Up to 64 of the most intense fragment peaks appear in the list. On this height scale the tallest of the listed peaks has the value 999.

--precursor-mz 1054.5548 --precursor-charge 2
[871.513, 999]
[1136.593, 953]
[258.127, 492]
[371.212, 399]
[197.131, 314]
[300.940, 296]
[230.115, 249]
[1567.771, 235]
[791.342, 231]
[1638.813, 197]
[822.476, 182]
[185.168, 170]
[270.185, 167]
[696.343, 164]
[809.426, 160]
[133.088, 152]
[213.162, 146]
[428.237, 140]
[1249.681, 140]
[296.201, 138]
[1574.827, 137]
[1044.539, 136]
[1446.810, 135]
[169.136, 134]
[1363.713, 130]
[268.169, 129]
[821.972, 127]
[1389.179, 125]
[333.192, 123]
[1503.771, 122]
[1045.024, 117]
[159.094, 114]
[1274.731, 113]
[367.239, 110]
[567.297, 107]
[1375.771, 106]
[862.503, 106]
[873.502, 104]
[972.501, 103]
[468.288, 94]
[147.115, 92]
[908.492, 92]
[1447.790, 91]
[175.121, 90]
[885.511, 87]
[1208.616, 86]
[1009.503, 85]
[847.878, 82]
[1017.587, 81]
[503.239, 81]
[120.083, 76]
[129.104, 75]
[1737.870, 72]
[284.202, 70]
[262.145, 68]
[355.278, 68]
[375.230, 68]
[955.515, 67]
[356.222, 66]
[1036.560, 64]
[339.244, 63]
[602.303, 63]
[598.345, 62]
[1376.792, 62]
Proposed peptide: WAIVAGM(ox)NLPMVIEAYASR
ID confidence: 0.99
Modifications: oxidation on M7
Elemental formula: C95H150N24O26S2
Intensity explained: 38%
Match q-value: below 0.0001
Neutral mass: 2107.095 Da
Order taken from the database: W1-A2, P10-M11, A15-Y16, A17-S18
Peak identities: 159.09 (immonium W), 175.12 (y1), 258.13 (b2), 284.20 (internal AIV), 333.19 (y3), 371.21 (b3), 567.30 (y5), 598.35 (b6), 696.34 (y6), 809.43 (y7), 908.49 (y8), 972.50 (b9), 1136.59 (y10), 1249.68 (y11), 1363.71 (y12), 1567.77 (y14), 1574.83 (y15-CH4SO), 1638.81 (y15), 1737.87 (y16)

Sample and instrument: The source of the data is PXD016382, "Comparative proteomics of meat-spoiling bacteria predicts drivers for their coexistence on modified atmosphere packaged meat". Sample details: material: bacterial cells; medium: meat simulation medium; time: exponential growth phase. The sample was digested using trypsin. Spectra from Q Exactive HF-X, fragmentation method HCD.